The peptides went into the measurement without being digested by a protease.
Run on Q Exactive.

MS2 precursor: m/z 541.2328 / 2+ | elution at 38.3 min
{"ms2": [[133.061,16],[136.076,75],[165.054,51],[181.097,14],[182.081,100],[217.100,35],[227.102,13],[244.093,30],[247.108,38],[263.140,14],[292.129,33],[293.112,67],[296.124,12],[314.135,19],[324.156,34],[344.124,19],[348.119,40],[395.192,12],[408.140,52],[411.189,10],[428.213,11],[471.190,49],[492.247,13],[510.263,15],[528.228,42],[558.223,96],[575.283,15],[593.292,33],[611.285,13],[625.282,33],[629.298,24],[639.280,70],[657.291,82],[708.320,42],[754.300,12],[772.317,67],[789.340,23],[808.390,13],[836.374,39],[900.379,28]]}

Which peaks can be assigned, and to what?
* 136.076 = immonium Y
* 181.097 = b2-CH4SO
* 182.081 = y1
* 217.100 = a2
* 227.102 = internal PE
* 244.093 = internal DQ
* 292.129 = y2-H2O
* 293.112 = y2-NH3
* 296.124 = internal PES-H2O
* 314.135 = internal PES
* 324.156 = internal PPE
* 408.140 = y3-NH3
* 411.189 = internal PPES
* 471.190 = b4
* 528.228 = internal PESVD
* 558.223 = b5
* 593.292 = b6-CH4SO
* 625.282 = internal PPESVD
* 629.298 = a6
* 639.280 = b6-H2O
* 657.291 = b6
* 708.320 = b7-CH4SO
* 754.300 = b7-H2O
* 772.317 = b7
* 836.374 = b8-CH4SO
* 900.379 = b8

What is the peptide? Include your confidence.
M[Oxidation]PPESVDQY
Posterior probability: 98%
Other candidates: nothing close

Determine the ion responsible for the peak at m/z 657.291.
For m/z 657.291, the assignment is b6: the first 6 residues (MPPESV), charge 1+.

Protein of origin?
Exportin-2 (CSE1L, P55060), residues 758 to 766.